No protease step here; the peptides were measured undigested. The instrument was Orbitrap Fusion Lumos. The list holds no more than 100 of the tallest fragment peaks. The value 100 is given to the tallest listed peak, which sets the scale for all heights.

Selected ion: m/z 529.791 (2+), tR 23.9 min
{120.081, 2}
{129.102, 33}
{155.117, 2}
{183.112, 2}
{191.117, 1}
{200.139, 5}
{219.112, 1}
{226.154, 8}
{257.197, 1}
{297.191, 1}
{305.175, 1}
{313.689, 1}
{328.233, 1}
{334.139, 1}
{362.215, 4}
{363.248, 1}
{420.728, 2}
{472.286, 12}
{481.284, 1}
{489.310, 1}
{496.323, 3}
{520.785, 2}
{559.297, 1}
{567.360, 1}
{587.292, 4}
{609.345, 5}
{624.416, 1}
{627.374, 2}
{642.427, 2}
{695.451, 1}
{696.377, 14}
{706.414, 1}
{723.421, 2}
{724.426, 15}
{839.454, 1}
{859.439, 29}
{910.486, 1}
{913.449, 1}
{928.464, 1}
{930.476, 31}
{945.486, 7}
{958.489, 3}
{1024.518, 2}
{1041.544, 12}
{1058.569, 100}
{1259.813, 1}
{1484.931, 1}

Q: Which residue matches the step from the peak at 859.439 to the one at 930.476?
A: The difference is 71.037, which corresponds to alanine (A), residue mass 71.037.

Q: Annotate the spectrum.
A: y4 472.29 | y5 609.35 | y5^2+ 305.18 | y6 696.38 | y7 859.44 | y8 930.48 | b2 200.14 | b5 587.29 | b7^2+ 420.73 | y8-17 913.45 | b2-17 183.11 | a5 559.30 | prec-18^2+ 520.79 | prec 1058.57

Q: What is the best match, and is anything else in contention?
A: KAYSHPRSL
Confidence: 99%

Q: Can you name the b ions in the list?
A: b2, b5 and b7.